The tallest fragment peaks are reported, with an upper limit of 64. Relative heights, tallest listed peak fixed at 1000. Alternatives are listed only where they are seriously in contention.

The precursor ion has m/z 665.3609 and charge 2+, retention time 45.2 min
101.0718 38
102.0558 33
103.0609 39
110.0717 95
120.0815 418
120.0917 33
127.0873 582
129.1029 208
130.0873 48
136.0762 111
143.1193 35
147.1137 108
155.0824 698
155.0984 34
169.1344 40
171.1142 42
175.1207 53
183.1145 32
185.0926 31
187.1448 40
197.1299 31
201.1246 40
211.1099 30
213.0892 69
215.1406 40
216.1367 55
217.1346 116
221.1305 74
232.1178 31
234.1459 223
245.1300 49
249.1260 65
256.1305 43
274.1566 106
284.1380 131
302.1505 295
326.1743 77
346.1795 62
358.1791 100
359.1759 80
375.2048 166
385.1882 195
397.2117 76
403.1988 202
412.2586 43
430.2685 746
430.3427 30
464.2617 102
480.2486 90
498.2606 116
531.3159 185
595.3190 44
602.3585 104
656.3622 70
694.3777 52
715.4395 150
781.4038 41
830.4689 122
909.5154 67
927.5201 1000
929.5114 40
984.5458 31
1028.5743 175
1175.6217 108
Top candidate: GPFTPDLATPVSK [0.99]
Mods: none
Chemical formula: C61H96N14O19
Theoretical neutral mass: 1328.6976 Da
Matched intensity: 85%
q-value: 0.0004
Protein: Aconitate hydratase, mitochondrial (ACO1, P19414)
Species: Saccharomyces cerevisiae
Measured neutral mass: 1328.707 Da
Peptide ends: one end was not made by the enzyme
Residues whose order the peaks leave open: G1-P2, P10-V11
What each peak is: y1+ 147.1137 | y2+ 234.1459 | y4+ 430.2685 | y5+ 531.3159 | y6+ 602.3585 | y7+ 715.4395 | y8+ 830.4689 | y9+ 927.5201 | y9++ 464.2617 | y10+ 1028.5743 | y11+ 1175.6217 | b2+ 155.0824 | b3+ 302.1505 | b4+ 403.1988 | y1-H2O+ 129.1029 | y1-NH3+ 130.0873 | y2-H2O+ 216.1367 | y4-H2O+ 412.2586 | y9-H2O+ 909.5154 | b3-H2O+ 284.1380 | b4-H2O+ 385.1882 | a2+ 127.0873 | a3+ 274.1566 | a4+ 375.2048 | precursor-H2O++ 656.3622 | internal PV-CO 169.1344 | internal PD-CO 185.0926 | internal PV 197.1299 | internal PD 213.0892 | internal PF-CO 217.1346 | internal FT-CO 221.1305 | internal PF 245.1300 | internal FT 249.1260 | internal PDL 326.1743 | internal PFT 346.1795 | internal PDLA 397.2117 | internal PDLAT 498.2606 | F immonium 120.0815

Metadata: Sample: Saccharomyces cerevisiae. The sample: material: mitochondria; genotype: fmp40 deletion; method: Orbitrap Exploris 480, DDA positive mode. Protease for the digest: trypsin. The data were collected using HCD fragmentation.